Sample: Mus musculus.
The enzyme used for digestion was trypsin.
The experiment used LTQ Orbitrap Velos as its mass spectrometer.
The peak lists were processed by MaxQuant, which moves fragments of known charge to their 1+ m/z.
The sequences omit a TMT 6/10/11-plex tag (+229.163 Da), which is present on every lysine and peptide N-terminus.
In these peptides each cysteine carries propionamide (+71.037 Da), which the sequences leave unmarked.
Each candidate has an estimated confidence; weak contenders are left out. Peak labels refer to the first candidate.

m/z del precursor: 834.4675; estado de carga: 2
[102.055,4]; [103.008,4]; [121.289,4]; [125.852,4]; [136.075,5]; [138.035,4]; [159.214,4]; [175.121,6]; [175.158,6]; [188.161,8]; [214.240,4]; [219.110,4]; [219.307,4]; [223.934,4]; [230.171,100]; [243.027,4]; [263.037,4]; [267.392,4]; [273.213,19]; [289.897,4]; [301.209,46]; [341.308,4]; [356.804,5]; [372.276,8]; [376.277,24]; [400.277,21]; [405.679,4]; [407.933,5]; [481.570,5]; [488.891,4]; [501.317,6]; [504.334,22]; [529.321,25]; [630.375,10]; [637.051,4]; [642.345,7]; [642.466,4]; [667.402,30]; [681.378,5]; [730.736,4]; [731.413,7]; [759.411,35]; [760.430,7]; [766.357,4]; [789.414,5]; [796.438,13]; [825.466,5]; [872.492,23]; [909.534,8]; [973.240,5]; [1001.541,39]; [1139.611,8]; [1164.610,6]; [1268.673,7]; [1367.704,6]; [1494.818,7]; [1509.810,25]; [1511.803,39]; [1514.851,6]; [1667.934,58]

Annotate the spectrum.
imm. E: 102.055
imm. Y: 136.075
cleaved tag: 230.171
a1: 273.213
b1: 301.209
a2: 372.276
y1: 376.277
b2: 400.277
a3: 501.317
y2: 504.334
b3: 529.321
b4: 630.375
y3: 667.402
a5: 731.413
b5: 759.411
y4: 796.438
precursor-H2O^2: 825.466
b6: 872.492
y5: 909.534
b7: 1001.541
y7: 1139.611
b8: 1164.610
y8: 1268.673
y9: 1367.704
precursor: 1667.934

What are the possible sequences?
AVETELEYQK (99%)